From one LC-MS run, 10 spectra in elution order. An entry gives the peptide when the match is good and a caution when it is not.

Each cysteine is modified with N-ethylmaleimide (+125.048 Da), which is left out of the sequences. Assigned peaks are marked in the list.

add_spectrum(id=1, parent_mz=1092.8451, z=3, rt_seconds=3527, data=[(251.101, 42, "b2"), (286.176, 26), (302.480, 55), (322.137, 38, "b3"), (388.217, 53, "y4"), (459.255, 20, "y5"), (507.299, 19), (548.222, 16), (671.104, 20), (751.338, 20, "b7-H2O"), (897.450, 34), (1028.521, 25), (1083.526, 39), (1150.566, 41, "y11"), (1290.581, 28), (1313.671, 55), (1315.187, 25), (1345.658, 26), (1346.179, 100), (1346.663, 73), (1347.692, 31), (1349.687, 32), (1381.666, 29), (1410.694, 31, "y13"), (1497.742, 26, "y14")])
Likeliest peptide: SYAFTQAAYVATSDSSQSPYPSQHLEAPGSK via the M+1 peak (prob. 90%)
Taxon: Rattus norvegicus
Stretches of unproven order: S1-Y2, F4-Q17, P19-Y20, P21-E26, P28-K31

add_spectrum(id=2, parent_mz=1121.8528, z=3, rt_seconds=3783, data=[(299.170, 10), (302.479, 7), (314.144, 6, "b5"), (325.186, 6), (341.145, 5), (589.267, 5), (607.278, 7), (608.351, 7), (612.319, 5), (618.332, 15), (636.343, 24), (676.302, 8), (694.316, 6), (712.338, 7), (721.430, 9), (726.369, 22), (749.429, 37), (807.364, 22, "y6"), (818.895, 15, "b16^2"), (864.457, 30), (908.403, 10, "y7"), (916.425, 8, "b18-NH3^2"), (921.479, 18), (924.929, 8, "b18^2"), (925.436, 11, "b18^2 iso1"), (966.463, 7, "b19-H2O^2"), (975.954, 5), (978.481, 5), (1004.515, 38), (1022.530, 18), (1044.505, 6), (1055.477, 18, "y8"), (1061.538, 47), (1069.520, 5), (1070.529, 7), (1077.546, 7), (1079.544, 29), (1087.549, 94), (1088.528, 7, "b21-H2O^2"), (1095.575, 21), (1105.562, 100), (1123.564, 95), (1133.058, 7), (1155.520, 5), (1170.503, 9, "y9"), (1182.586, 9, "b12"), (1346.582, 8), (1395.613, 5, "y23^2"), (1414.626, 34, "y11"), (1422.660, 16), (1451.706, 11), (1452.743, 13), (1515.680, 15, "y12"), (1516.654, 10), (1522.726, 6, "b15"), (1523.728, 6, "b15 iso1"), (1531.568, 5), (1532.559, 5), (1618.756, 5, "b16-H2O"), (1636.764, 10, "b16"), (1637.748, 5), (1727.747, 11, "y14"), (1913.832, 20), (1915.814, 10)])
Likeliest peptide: GAGGALFVHRDTPENNPDTPFDFTPENYER (prob. 90%)
Taxon: Rattus norvegicus
Stretches of unproven order: G1-A5, L6-F7, V8-T12, P13-N15, P17-D18, P20-F21, P25-R30

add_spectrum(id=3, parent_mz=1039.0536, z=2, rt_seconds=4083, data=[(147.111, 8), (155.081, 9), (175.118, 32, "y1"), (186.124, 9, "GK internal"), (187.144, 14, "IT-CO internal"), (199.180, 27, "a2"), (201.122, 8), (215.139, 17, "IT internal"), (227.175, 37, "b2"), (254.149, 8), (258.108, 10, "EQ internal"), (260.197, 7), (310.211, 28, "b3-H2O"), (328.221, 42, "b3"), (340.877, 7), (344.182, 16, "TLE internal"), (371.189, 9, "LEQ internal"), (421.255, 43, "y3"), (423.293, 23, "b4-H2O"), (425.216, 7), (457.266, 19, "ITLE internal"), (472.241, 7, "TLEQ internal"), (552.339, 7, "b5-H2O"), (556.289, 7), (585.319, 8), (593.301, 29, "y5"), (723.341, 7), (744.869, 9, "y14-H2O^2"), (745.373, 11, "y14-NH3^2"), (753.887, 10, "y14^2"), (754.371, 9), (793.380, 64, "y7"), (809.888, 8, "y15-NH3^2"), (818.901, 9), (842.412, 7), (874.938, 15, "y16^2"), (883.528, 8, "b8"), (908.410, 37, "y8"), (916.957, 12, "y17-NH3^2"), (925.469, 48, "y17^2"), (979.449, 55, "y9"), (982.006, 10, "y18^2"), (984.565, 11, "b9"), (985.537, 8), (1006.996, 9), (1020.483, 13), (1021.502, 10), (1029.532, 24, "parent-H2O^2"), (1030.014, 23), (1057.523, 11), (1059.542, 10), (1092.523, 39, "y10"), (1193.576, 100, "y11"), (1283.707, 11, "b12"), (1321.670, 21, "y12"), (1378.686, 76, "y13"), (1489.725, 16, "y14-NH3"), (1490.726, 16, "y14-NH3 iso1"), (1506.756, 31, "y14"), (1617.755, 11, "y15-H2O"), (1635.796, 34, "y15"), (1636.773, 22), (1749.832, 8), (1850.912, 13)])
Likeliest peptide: LITLEQGKTLADAEGDVFR via the M+1 peak (prob. 99%)
Taxon: Rattus norvegicus
Stretches of unproven order: A13-E14, G15-D16, V17-F18

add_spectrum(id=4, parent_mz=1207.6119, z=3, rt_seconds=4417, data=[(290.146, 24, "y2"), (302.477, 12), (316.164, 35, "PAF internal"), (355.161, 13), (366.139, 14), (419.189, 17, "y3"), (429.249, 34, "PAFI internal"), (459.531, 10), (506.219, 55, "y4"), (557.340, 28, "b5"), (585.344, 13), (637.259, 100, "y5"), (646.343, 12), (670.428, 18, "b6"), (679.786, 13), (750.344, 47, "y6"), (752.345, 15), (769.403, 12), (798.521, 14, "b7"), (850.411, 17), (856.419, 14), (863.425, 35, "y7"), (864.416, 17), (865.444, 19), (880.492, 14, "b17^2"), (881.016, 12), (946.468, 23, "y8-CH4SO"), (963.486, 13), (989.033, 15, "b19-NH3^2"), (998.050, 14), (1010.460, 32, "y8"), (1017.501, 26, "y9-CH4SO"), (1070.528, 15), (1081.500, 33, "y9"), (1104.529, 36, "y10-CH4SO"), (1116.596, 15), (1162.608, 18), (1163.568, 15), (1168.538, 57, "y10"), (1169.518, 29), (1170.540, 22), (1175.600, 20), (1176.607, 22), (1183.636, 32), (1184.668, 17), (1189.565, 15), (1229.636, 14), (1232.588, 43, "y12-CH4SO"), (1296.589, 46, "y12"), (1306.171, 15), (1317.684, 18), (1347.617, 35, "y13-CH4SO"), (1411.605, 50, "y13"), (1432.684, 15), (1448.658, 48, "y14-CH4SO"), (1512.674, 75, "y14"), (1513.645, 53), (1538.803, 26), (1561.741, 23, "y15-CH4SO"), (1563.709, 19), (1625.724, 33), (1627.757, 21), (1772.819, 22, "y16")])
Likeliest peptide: LKPAFIKPYGTVTAANSSFLTDGASAM[Oxidation]LIMSEDR via the M+2 peak (prob. 85%); else LKPAFIKPYGTVTAAN[Deamidated]SSFLTDGASAM[Oxidation]LIMSEDR via the M+1 peak (prob. 10%)
Either deamidation, or the instrument picked a heavier isotope.
Taxon: Rattus norvegicus
Stretches of unproven order: L1-F5, P8-S17, F19-L20, G23-A24, D33-R34

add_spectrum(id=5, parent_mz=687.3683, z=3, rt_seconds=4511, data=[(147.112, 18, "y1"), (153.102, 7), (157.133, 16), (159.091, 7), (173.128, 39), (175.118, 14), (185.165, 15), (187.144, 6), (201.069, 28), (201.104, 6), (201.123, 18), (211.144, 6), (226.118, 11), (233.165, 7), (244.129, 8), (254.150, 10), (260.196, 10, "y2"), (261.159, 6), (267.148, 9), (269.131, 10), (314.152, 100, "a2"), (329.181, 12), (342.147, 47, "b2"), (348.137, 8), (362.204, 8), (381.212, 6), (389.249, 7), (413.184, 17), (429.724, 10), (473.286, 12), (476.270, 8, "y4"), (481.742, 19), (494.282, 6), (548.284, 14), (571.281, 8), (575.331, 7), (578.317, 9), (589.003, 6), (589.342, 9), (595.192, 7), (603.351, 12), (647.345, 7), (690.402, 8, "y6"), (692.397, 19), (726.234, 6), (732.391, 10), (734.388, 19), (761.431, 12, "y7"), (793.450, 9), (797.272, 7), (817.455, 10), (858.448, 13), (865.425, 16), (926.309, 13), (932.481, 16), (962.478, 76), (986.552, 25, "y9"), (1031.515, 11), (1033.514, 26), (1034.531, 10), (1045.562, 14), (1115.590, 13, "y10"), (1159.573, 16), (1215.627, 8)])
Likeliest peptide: LCFLDKVEPQATISEIK via the M+1 peak (prob. 99%)
Taxon: Rattus norvegicus
Stretches of unproven order: L1-C2, F3-V7, P9-Q10, T12-I13, S14-E15

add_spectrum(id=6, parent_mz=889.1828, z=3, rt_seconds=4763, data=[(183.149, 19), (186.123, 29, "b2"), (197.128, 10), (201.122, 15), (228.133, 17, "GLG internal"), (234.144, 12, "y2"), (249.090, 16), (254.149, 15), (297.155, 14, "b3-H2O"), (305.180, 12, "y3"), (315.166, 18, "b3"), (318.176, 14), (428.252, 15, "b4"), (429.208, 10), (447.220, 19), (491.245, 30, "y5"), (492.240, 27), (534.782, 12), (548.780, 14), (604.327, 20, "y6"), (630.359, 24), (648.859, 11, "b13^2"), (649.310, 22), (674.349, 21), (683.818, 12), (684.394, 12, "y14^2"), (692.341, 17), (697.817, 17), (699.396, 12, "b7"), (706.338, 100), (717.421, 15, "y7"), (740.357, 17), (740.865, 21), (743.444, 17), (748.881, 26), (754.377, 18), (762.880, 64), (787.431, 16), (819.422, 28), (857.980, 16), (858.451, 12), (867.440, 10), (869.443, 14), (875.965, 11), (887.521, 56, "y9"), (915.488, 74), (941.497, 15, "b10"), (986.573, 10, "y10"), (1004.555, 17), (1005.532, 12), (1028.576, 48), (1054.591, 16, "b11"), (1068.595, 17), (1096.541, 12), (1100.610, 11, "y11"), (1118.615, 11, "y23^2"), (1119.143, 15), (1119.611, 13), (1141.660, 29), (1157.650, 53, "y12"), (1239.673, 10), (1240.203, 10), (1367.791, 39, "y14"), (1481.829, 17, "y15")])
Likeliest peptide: GKELTGLGNALKNPLGNVGLLIGEASK via the M+2 peak (prob. 98%)
Taxon: Rattus norvegicus
Stretches of unproven order: G1-K2, T5-L7, G8-A10, P14-L15, G19-L20, G23-E24, S26-K27

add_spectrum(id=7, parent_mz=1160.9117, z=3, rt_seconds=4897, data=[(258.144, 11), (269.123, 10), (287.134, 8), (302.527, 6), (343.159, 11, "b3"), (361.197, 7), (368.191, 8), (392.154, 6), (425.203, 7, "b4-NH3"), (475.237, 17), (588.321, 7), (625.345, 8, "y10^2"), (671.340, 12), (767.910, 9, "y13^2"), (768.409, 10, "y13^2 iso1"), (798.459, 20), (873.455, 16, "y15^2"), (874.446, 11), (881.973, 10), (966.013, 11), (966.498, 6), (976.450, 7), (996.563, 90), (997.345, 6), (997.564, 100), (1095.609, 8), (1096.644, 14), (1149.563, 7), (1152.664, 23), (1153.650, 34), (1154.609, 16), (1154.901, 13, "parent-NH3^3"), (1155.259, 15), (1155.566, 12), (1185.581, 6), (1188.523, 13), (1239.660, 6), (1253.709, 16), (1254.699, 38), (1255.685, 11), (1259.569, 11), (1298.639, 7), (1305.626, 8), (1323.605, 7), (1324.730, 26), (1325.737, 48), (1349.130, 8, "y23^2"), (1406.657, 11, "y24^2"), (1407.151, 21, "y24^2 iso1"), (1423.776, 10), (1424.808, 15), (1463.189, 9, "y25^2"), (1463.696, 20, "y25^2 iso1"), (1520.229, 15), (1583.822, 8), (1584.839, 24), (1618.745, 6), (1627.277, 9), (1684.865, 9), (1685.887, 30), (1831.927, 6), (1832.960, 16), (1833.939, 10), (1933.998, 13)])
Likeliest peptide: QVDVLIDTCHGEDALPNGLDVTFEVTELRR via the M+1 peak (prob. 45%); else QVDVLIDTCHGEDALPN[Deamidated]GLDVTFEVTELRR (prob. 40%)
Either deamidation, or the instrument picked a heavier isotope.
Taxon: Rattus norvegicus

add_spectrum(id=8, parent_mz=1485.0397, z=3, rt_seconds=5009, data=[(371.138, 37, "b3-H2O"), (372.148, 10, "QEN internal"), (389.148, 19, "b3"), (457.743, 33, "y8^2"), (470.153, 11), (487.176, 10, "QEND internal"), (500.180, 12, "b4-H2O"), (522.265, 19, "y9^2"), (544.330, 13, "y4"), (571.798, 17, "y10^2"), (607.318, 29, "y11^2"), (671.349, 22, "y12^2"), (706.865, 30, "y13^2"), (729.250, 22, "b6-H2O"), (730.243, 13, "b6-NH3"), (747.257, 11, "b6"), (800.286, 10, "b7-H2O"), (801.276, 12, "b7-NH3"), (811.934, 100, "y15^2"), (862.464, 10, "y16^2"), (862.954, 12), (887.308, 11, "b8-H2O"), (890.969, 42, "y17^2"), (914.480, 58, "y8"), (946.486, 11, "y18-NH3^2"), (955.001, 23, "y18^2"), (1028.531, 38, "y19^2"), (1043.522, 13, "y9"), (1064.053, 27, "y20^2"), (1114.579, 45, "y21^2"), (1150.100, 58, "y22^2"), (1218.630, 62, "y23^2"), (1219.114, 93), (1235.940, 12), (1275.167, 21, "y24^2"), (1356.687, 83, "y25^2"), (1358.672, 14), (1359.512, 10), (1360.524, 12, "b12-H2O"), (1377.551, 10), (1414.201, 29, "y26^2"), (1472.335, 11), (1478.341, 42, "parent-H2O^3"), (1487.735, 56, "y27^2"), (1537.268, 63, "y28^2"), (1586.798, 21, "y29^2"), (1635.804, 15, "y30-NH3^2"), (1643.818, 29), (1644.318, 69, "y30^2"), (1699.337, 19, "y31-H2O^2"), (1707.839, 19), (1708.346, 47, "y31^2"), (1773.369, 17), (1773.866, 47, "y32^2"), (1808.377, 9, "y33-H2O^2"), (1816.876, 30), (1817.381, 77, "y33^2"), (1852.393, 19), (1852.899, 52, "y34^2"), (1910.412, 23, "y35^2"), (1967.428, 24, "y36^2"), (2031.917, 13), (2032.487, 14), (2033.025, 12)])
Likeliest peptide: EMQENDASMQN[Deamidated]VVFDYLHATAFQGTPLAQAVEGPSENVRR via the M+2 peak (prob. 80%); else EMQENDASMQ[Deamidated]NVVFDYLHATAFQGTPLAQAVEGPSENVRR via the M+2 peak (prob. 10%)
Taxon: Rattus norvegicus

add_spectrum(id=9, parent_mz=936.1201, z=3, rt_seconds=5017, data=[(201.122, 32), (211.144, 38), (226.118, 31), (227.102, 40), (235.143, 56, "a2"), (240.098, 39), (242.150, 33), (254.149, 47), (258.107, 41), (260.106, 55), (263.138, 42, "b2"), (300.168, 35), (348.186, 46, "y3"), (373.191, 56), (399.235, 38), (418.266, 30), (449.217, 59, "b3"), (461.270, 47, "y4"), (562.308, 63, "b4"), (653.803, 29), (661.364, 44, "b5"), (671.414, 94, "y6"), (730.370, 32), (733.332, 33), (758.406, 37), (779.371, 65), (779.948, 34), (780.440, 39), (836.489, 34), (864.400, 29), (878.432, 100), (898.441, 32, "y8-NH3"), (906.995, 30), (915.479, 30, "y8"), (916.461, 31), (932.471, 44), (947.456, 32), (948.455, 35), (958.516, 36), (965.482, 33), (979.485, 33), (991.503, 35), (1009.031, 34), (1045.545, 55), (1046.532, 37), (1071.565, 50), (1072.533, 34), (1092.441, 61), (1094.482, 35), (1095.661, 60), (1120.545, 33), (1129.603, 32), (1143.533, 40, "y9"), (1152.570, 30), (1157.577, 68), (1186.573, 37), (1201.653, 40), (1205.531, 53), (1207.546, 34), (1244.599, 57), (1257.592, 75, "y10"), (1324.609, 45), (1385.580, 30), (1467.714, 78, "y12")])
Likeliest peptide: YVWLVYEQEQPLNCDEPILSNK via the M+1 peak (prob. 95%)
Taxon: Rattus norvegicus
Stretches of unproven order: Y1-V2, Y6-Q10, P11-L12, D15-E16, P17-I18, S20-K22

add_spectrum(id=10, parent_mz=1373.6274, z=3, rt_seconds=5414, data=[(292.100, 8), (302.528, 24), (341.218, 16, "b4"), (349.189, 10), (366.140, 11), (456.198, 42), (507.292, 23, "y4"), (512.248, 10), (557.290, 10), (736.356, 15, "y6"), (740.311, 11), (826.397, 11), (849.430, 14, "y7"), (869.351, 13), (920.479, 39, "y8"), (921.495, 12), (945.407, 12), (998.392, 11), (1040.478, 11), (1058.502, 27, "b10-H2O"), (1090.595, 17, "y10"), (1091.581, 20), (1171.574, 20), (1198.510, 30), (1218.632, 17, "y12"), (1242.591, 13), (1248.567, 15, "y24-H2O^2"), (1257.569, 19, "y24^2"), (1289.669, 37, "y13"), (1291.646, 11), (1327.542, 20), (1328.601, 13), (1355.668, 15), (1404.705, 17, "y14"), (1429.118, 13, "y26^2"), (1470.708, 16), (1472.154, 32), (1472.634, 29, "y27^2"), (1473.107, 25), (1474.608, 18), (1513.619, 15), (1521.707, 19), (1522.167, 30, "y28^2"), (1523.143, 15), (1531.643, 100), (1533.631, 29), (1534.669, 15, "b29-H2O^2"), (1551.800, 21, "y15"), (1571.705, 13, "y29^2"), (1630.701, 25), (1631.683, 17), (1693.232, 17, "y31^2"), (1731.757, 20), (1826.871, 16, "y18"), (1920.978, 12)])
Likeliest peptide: GILGYTEDQVVSCDFN[Deamidated]SNSHSSTFDAGAGIALNDNFVK (prob. 40%); else GILGYTEDQVVSCDFNSN[Deamidated]SHSSTFDAGAGIALNDNFVK (prob. 40%)
The peaks do not settle the modification site.

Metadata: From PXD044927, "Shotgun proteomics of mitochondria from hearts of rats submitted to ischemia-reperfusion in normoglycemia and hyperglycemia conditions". Organism of origin: Rattus norvegicus. Mitochondria isolated from perfused hearts; proteins briefly run into SDS-PAGE, single band excised, trypsin digested; label-free LC-MS/MS on Q Exactive HF. Sample details: material: cardiac mitochondria; treatment: ex vivo ischemia-reperfusion; medium: hyperglycemic Krebs-Henseleit buffer. Enzyme: trypsin. Instrument used: Q Exactive HF.